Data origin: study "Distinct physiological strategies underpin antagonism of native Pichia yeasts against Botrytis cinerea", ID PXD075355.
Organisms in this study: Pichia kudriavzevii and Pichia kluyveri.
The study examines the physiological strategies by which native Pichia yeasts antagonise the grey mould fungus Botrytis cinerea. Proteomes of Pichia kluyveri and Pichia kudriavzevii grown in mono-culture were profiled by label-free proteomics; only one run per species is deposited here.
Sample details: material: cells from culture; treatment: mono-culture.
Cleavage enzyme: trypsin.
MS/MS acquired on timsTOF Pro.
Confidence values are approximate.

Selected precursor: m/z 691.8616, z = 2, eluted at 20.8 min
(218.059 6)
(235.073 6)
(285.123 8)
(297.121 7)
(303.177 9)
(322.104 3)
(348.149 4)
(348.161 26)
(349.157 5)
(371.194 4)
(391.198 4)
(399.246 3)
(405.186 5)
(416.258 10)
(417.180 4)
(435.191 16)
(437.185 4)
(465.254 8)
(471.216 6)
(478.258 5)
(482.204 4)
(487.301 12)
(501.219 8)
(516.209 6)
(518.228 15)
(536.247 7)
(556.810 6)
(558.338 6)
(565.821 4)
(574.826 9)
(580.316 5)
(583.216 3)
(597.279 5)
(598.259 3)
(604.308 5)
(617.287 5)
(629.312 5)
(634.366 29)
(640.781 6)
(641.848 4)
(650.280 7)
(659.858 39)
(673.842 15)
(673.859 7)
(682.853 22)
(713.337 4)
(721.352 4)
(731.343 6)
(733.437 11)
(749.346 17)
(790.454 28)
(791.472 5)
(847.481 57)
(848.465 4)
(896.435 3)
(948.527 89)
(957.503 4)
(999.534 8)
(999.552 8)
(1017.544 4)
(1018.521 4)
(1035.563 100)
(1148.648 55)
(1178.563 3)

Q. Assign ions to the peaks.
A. 235.073 -> b2, 303.177 -> y3, 348.161 -> b3, 371.194 -> b4-CH4SO, 416.258 -> y4, 417.180 -> b4-H2O, 435.191 -> b4, 487.301 -> y5, 518.228 -> b5-H2O, 536.247 -> b5, 565.821 -> y12-H2O++, 574.826 -> y12++, 634.366 -> y6, 650.280 -> b7, 659.858 -> prec-CH4SO++, 682.853 -> prec-H2O++, 721.352 -> a8, 731.343 -> b8-H2O, 733.437 -> y7, 749.346 -> b8, 790.454 -> y8, 847.481 -> y9, 896.435 -> b9, 948.527 -> y10, 1017.544 -> y11-H2O, 1018.521 -> y11-NH3, 1035.563 -> y11, 1148.648 -> y12

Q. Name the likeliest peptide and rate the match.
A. SM(+15.99)ISTGGVFALGAR
Confidence: near certain, 99%
Lower-ranked matches: nothing close